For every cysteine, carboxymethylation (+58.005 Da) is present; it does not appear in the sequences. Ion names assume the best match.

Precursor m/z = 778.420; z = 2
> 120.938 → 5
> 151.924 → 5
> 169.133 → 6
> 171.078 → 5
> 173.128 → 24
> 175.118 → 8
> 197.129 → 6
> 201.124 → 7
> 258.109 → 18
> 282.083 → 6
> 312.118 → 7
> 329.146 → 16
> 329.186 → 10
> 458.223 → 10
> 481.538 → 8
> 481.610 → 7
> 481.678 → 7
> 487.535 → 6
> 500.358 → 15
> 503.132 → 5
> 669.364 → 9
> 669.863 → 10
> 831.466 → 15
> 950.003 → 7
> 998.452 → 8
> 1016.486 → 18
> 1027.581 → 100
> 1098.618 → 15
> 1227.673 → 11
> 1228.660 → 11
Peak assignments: y1 +R at 175.118, y4 +LVI at 500.358, y7 +SED at 831.466, y9 +PV at 1027.581, y10 +A at 1098.618, y11 +E at 1227.673, b2 +SI at 201.124, b3 +Q at 329.186, b4 +E at 458.223, y12-H2O++ at 669.364, a2 at 173.128, internal-PV-CO at 169.133, internal-PV at 197.129, internal-QE at 258.109, internal-QEA at 329.146, y12-H2O++ M+1 at 669.863
Putative peptide: SIQEAPVSEDLVIR
Reliability: almost certain, 99%
Mods: none
Formula: C67H114N18O24
Monoisotopic mass: 1554.8253 Da
Matched intensity: 73%
Bonds covered: 7 of 13
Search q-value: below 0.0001
From protein: Torsin-1A-interacting protein 1 (TOR1AIP1, Q5JTV8)
Position in protein: 179-192
Precursor neutral mass: 1554.825 Da
Order not shown by the fragments: S1-I2, P6-V7, S8-D10, L11-I13

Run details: Species of origin: Homo sapiens. Sample conditions: material: immortalized podocytes, streptavidin pulldown. Digestion enzyme: trypsin. The spectra were recorded on Orbitrap Fusion.